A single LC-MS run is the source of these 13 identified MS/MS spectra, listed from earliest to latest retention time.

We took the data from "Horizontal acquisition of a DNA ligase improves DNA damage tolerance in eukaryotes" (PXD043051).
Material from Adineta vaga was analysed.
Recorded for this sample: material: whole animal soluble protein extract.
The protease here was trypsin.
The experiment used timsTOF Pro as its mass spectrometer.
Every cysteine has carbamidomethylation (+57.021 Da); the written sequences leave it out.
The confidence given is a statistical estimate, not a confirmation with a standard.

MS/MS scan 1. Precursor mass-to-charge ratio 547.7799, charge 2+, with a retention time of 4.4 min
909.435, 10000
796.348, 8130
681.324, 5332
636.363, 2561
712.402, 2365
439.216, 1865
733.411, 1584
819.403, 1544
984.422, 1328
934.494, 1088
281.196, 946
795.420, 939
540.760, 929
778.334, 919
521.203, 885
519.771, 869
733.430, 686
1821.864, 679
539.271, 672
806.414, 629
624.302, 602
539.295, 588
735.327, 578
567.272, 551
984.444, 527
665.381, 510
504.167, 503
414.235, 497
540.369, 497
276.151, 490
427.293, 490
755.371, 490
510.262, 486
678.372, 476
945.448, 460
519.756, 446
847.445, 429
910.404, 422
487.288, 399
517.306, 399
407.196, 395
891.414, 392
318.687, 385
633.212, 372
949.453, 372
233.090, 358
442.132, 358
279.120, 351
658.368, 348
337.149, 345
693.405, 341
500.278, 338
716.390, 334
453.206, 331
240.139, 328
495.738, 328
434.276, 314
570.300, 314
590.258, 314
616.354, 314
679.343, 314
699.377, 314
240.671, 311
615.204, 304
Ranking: {"GKLDGGQYEK": "99%"}
Chemical formula: C47H75N13O17; Monoisotopic mass: 1093.5404 Da; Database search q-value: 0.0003; Neutral mass: 1093.545 Da
Marked peaks: 276.151 = y2 | 281.196 = b3-H2O | 414.235 = b4 | 439.216 = y3 | 510.262 = b6-H2O | 539.271 = p-NH3^2 | 567.272 = y4 | 624.302 = y5 | 681.324 = y6 | 778.334 = y7-H2O | 796.348 = y7 | 819.403 = b8 | 891.414 = y8-H2O | 909.435 = y8

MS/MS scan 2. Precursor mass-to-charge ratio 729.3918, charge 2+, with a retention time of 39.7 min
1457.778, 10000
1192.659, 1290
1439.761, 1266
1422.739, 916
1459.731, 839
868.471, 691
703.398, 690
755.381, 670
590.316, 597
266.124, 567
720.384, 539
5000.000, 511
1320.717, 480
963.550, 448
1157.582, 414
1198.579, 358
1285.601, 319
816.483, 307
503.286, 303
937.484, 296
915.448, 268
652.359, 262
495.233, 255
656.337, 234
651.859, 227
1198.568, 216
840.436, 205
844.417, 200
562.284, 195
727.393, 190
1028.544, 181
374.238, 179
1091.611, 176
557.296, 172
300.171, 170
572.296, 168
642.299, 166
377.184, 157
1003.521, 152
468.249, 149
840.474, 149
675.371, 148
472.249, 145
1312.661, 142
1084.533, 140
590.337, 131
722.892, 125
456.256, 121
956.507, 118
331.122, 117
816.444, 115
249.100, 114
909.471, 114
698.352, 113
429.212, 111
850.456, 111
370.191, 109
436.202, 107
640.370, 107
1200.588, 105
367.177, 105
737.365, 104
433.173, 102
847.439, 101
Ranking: {"HQTQFLLSENLK": "99%"}
Chemical formula: C65H104N18O20; Monoisotopic mass: 1456.7674 Da; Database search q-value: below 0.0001; Neutral mass: 1456.769 Da
Marked peaks: 249.100 = b2-NH3 | 266.124 = b2 | 331.122 = int. SEN | 367.177 = b3 | 374.238 = y3 | 377.184 = int. TQF | 495.233 = b4 | 503.286 = y4 | 572.296 = y5-H2O | 590.316 = y5 | 642.299 = b5 | 651.859 = y11-H2O^2 | 652.359 = y11-H2O^2+i | 656.337 = b11^2 | 703.398 = y6 | 720.384 = p-H2O^2 | 727.393 = a6 | 737.365 = b6-H2O | 755.381 = b6 | 816.483 = y7 | 840.474 = a7 | 850.456 = b7-H2O | 868.471 = b7 | 937.484 = b8-H2O | 963.550 = y8 | 1084.533 = b9 | 1091.611 = y9 | 1192.659 = y10 | 1198.579 = b10 | 1320.717 = y11 | 1457.778 = p

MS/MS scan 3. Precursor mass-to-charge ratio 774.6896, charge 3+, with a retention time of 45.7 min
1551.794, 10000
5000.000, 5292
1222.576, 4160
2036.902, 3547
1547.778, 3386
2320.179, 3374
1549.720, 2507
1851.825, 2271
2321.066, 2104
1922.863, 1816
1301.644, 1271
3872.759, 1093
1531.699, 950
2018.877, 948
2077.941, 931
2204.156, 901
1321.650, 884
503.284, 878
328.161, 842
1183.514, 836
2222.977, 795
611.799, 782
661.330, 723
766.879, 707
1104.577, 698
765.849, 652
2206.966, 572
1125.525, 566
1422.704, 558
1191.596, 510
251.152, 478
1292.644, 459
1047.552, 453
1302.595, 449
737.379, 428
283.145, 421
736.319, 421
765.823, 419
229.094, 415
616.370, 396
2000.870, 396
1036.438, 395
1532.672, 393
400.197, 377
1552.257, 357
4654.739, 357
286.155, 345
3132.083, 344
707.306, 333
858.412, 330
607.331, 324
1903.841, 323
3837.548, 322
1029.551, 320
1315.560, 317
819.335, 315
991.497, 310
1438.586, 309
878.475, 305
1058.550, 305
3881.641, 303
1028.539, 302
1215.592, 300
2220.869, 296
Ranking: {"VWNAGDEEETYSDSHTQILK": "90%"}
Chemical formula: C100H148N26O38; Monoisotopic mass: 2321.0448 Da; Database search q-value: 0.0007; Neutral mass: 2321.047 Da
Marked peaks: 286.155 = b2 | 400.197 = b3 | 1028.539 = y9 | 1029.551 = y9+i | 1191.596 = y10 | 1292.644 = y11 | 1851.825 = y16 | 1922.863 = y17 | 2018.877 = y18-H2O | 2036.902 = y18 | 2222.977 = y19

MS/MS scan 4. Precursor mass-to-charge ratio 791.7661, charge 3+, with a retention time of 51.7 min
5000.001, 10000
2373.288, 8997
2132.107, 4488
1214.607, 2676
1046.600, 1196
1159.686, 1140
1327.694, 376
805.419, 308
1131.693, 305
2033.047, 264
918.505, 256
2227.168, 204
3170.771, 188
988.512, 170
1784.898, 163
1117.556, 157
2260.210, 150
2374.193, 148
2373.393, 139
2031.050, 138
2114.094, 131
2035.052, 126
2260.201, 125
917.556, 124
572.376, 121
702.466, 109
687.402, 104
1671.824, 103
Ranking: {"LKPHLLSQEIPEDWDKTPVK": "95%", "LKPHLLTQDLPEDWDKTPVK": "5%"}
Different peptides fit this precursor.
Chemical formula: C109H173N27O32; Monoisotopic mass: 2372.2740 Da; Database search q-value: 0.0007; Neutral mass: 2372.276 Da
Marked peaks (best match): 572.376 = y5 | 687.402 = y6 | 702.466 = b6 | 917.556 = b8 | 988.512 = y8 | 1046.600 = b9 | 1117.556 = y9 | 1131.693 = a10 | 1159.686 = b10 | 1214.607 = y10 | 1327.694 = y11 | 1671.824 = y14 | 1784.898 = y15 | 2031.050 = b17 | 2035.052 = y17 | 2114.094 = y18-H2O | 2132.107 = y18 | 2227.168 = b19 | 2260.201 = y19 | 2373.288 = p

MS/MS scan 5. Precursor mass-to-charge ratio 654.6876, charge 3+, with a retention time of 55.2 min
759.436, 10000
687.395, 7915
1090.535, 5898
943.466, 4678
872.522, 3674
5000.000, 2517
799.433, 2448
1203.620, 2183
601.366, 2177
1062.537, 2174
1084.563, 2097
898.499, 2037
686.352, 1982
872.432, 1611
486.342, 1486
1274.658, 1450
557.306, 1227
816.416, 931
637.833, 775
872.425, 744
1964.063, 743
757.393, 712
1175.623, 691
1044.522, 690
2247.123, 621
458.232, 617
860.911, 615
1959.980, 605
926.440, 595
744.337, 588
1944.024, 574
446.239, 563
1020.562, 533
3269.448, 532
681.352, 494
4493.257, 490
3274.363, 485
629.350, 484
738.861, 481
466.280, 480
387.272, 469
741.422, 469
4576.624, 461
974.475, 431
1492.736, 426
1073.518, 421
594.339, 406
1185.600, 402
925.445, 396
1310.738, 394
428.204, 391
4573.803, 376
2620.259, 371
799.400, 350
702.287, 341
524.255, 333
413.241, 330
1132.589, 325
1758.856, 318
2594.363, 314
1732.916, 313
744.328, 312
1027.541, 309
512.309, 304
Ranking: {"KLSHQYDAFLASDVVIR": "99%"}
Chemical formula: C89H140N24O26; Monoisotopic mass: 1961.0371 Da; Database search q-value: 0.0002; Neutral mass: 1961.041 Da
Marked peaks: 387.272 = y3 | 428.204 = b7-NH3^2 | 466.280 = b4 | 486.342 = y4 | 594.339 = b5 | 601.366 = y5 | 637.833 = b11^2 | 681.352 = b12^2 | 738.861 = b13^2 | 741.422 = y7-H2O | 757.393 = b6 | 759.436 = y7 | 872.425 = b7 | 872.522 = y8 | 925.445 = b8-H2O | 926.440 = b8-NH3 | 943.466 = b8 | 1062.537 = a9 | 1073.518 = b9-NH3 | 1090.535 = b9 | 1175.623 = a10 | 1185.600 = b10-H2O | 1203.620 = b10 | 1274.658 = b11

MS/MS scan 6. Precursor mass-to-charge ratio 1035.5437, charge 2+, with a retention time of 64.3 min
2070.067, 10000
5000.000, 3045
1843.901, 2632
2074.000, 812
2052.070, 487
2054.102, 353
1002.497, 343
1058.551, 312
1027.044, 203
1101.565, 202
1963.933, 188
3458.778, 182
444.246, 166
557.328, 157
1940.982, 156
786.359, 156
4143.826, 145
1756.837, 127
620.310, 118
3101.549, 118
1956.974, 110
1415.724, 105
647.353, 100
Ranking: {"IIPHGEFAFPIIDDSDRK": "90%"}
Chemical formula: C95H144N24O28; Monoisotopic mass: 2069.0582 Da; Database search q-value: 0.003; Neutral mass: 2069.073 Da
Marked peaks: 647.353 = b6 | 1058.551 = y9 | 1843.901 = y16 | 1956.974 = y17 | 2070.067 = p
Looks chimeric with: ITTQIVNSLVNQQQDTLR, 2+, precursor 1036.07. Ions: 444.246 = b4 | 557.328 = b5 | 1002.497 = y8 | 1101.565 = y9 | 1415.724 = y12

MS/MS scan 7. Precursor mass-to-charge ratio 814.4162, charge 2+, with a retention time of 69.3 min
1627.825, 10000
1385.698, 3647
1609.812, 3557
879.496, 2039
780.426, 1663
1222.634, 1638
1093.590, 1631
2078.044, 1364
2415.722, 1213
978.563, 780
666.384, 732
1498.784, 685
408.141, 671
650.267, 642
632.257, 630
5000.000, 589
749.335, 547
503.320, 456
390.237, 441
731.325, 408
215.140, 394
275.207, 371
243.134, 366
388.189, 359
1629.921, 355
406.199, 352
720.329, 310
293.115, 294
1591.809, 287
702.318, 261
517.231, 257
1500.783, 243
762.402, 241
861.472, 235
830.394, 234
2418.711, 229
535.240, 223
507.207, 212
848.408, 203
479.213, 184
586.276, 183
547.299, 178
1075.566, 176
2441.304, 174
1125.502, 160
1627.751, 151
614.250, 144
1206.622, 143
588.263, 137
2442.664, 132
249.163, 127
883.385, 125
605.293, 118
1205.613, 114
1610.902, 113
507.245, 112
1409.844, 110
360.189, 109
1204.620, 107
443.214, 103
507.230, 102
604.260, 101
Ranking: {"ELYEDVVNYLDKK": "99%"}
Chemical formula: C74H114N16O25; Monoisotopic mass: 1626.8141 Da; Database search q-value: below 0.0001; Neutral mass: 1626.818 Da
Marked peaks: 215.140 = a2 | 243.134 = b2 | 275.207 = y2 | 293.115 = int. YE | 388.189 = b3-H2O | 390.237 = y3 | 406.199 = b3 | 408.141 = int. YED | 443.214 = int. EDVV | 503.320 = y4 | 507.207 = int. YEDV | 507.245 = a4 | 517.231 = b4-H2O | 535.240 = b4 | 547.299 = y9^2 | 632.257 = b5-H2O | 650.267 = b5 | 666.384 = y5 | 731.325 = b6-H2O | 749.335 = b6 | 780.426 = y6 | 830.394 = b7-H2O | 848.408 = b7 | 879.496 = y7 | 978.563 = y8 | 1093.590 = y9 | 1125.502 = b9 | 1204.620 = y10-H2O | 1205.613 = y10-NH3 | 1206.622 = y10-NH3+i | 1222.634 = y10 | 1385.698 = y11 | 1498.784 = y12 | 1627.825 = p

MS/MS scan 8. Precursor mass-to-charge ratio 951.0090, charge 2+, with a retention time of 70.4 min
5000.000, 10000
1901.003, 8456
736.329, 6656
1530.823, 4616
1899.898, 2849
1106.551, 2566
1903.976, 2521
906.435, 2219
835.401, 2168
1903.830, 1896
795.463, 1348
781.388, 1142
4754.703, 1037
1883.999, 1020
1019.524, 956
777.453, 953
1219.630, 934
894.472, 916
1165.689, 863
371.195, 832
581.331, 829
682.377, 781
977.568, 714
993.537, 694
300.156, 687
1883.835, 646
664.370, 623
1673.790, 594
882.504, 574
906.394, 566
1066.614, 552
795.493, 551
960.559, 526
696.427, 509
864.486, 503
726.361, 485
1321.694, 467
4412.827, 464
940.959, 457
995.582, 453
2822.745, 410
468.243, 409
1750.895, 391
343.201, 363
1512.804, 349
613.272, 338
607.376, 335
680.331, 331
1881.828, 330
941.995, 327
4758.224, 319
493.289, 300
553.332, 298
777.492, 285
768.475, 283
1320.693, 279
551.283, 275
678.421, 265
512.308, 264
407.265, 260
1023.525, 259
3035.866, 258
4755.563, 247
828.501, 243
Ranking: {"IEGAPLTISLAVPSSCASK": "99%"}
Chemical formula: C82H141N21O28S; Monoisotopic mass: 1899.9976 Da; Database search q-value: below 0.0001; Neutral mass: 1900.003 Da
Marked peaks: 300.156 = b3 | 343.201 = a4 | 371.195 = b4 | 468.243 = b5 | 512.308 = int. PLTIS | 553.332 = a6 | 581.331 = b6 | 664.370 = b7-H2O | 682.377 = b7 | 736.329 = y7 | 777.453 = b8-H2O | 795.463 = b8 | 835.401 = y8 | 864.486 = b9-H2O | 882.504 = b9 | 894.472 = y18^2 | 906.435 = y9 | 941.995 = p-H2O^2 | 977.568 = b10-H2O | 995.582 = b10 | 1019.524 = y10 | 1066.614 = b11 | 1106.551 = y11 | 1165.689 = b12 | 1219.630 = y12 | 1320.693 = y13 | 1512.804 = y15-H2O | 1530.823 = y15 | 1901.003 = p

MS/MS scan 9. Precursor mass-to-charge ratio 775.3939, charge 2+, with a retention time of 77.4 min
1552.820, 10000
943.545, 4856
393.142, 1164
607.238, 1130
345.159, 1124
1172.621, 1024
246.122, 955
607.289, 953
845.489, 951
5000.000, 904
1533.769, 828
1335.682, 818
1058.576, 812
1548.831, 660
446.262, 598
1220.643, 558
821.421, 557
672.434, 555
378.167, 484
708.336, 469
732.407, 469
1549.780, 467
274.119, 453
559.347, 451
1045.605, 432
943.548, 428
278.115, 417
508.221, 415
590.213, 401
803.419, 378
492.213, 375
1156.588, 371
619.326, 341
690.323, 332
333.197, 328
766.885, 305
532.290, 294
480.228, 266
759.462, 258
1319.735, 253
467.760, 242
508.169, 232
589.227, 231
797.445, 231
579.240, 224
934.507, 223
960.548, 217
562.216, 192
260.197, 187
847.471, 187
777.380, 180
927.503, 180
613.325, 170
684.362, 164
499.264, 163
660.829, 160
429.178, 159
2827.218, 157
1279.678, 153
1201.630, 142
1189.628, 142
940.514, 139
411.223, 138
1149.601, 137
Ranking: {"VNYDDPSSLVEALK": "90%"}
Chemical formula: C68H108N16O25; Monoisotopic mass: 1548.7672 Da; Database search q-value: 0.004; Neutral mass: 1548.773 Da
Marked peaks: 260.197 = y2 | 393.142 = int. NYD | 492.213 = b4 | 508.169 = int. NYDD | 559.347 = y5 | 579.240 = a5 | 589.227 = b5-H2O | 590.213 = b5-NH3 | 607.238 = b5 | 613.325 = int. PSSLVE | 672.434 = y6 | 759.462 = y7 | 766.885 = p-NH3^2 | 943.545 = y9 | 1058.576 = y10 | 1156.588 = y11-NH3 | 1549.780 = p

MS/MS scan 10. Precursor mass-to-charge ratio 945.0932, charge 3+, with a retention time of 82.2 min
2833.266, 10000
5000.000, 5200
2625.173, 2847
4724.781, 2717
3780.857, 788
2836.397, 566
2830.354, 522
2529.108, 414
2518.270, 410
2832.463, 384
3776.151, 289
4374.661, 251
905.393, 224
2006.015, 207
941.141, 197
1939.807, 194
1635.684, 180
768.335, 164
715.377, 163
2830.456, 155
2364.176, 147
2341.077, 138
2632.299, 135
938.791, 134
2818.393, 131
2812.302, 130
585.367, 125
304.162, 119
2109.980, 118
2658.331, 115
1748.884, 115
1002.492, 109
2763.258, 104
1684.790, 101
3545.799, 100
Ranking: {"AHPGMETLFLTGGWDDTVHYWDER": "90%"}
Chemical formula: C128H177N33O39S; Monoisotopic mass: 2832.2602 Da; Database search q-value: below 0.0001; Neutral mass: 2832.258 Da
Marked peaks: 304.162 = y2 | 768.335 = y5 | 905.393 = y6 | 1635.684 = y13 | 2109.980 = y17 | 2625.173 = y22 | 2833.266 = p

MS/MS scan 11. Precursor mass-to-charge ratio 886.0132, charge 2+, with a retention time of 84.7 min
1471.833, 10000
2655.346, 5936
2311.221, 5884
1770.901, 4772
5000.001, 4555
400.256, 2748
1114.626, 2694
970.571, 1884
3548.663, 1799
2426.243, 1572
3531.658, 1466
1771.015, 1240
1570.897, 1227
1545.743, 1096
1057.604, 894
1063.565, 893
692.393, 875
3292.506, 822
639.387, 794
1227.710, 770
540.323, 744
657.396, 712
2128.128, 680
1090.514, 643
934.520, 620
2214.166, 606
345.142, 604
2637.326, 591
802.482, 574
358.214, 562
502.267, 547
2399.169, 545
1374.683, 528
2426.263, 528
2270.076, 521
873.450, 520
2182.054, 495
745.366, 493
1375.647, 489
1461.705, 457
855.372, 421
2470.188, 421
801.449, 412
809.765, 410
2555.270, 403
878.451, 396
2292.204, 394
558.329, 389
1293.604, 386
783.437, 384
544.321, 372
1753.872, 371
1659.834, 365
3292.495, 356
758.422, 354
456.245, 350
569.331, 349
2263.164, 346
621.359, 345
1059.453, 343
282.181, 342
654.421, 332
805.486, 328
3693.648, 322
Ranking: {"ISVPFIGSPAPQVIFAK": "90%"}
Chemical formula: C86H135N19O21; Monoisotopic mass: 1770.0080 Da; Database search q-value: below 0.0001; Neutral mass: 1770.012 Da
Marked peaks: 282.181 = b3-H2O | 358.214 = int. PFI | 502.267 = int. PFIGS | 639.387 = b6-H2O | 657.396 = b6 | 783.437 = b8-H2O | 801.449 = b8 | 802.482 = y7 | 970.571 = y9 | 1057.604 = y10 | 1114.626 = y11 | 1227.710 = y12 | 1471.833 = y14 | 1570.897 = y15 | 1771.015 = p

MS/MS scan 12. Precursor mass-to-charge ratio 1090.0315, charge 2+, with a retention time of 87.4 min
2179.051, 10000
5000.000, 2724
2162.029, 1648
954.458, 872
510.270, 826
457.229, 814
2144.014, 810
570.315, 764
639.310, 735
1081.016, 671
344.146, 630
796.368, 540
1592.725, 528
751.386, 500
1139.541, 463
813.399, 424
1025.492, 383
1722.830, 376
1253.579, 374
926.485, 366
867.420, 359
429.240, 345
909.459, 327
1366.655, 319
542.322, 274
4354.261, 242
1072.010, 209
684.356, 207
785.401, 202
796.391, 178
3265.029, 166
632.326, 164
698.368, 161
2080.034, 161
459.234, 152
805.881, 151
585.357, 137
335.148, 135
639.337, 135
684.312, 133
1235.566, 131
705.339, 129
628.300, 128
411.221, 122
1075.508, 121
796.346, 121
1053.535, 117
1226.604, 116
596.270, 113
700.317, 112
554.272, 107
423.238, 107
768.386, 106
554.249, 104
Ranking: {"LDDIINELNNASDLESTFR": "99%"}
Chemical formula: C92H147N25O36; Monoisotopic mass: 2178.0441 Da; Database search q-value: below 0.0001; Neutral mass: 2178.048 Da
Marked peaks: 344.146 = b3 | 423.238 = y3 | 457.229 = b4 | 510.270 = y4 | 542.322 = a5 | 570.315 = b5 | 639.310 = y5 | 684.356 = b6 | 785.401 = a7 | 796.368 = b7-NH3 | 813.399 = b7 | 867.420 = y7 | 909.459 = b8-NH3 | 926.485 = b8 | 954.458 = y8 | 1025.492 = y9 | 1081.016 = p-H2O^2 | 1139.541 = y10 | 1235.566 = y11-H2O | 1253.579 = y11 | 1366.655 = y12 | 1592.725 = y14-NH3 | 1722.830 = y15 | 2179.051 = p

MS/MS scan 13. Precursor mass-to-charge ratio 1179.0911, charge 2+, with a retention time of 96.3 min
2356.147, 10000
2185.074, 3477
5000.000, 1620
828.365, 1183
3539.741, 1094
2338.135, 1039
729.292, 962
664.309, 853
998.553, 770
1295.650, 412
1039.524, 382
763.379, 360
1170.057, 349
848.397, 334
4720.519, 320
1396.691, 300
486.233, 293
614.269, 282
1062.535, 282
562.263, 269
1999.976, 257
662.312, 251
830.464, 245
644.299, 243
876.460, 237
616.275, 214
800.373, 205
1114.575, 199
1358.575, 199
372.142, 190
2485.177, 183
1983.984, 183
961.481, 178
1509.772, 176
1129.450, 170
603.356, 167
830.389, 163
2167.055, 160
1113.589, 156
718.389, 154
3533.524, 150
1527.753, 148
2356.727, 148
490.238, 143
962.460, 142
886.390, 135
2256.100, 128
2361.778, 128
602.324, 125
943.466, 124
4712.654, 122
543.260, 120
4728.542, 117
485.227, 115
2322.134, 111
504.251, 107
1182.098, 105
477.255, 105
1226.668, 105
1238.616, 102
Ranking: {"TAPSFGTWLTGAQYIVTQMER": "99%"}
Chemical formula: C106H161N27O32S; Monoisotopic mass: 2356.1522 Da; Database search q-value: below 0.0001; Neutral mass: 2356.168 Da
Marked peaks: 486.233 = b5-H2O | 504.251 = b5 | 543.260 = b6-H2O | 644.299 = b7-H2O | 662.312 = b7 | 664.309 = y5 | 763.379 = y6 | 830.389 = b8-H2O | 848.397 = b8 | 876.460 = y7 | 943.466 = b9-H2O | 961.481 = b9 | 1039.524 = y8 | 1062.535 = b10 | 1238.616 = y10 | 1295.650 = y11 | 1396.691 = y12 | 1509.772 = y13 | 1983.984 = y17-NH3 | 2167.055 = y19-H2O | 2185.074 = y19 | 2256.100 = y20